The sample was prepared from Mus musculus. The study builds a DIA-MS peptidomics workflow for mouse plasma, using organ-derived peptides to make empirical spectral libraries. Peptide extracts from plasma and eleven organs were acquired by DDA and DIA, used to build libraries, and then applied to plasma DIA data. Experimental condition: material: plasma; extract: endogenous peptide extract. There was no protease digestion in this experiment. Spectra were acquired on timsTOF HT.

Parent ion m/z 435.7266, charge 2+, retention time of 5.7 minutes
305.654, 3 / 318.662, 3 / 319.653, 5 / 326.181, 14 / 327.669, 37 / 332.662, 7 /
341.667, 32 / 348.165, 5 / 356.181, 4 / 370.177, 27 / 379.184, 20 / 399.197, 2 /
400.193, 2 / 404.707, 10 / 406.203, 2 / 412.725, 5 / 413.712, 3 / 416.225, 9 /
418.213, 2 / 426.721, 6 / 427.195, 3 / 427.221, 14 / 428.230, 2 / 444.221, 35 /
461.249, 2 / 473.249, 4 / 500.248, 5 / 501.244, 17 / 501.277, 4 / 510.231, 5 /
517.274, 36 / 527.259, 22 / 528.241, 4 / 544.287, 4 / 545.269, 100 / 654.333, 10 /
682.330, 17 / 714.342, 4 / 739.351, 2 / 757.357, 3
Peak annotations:
b(5)	545.269
a(5)	517.274
b(4)	444.221
b(6)^2	341.667
b(7)^2	370.177
b(5)-H2O	527.259
b(6)	682.330
y(3)	326.181
a(6)	654.333
a(4)	416.225
b(6)-H2O^2	332.662
parent-H2O^2	426.721
b(5)-NH3	528.241
y(7)	714.342
b(4)-NH3	427.195
b(7)	739.351
Proposed peptides:
1. RGTETHGL, 0.99
Modified residues: none
Formula: C35H59N13O13
Monoisotopic mass: 869.4355 Da
Intensity explained: 67%
Neutral mass: 869.439 Da
Order not shown by the fragments: G2-E4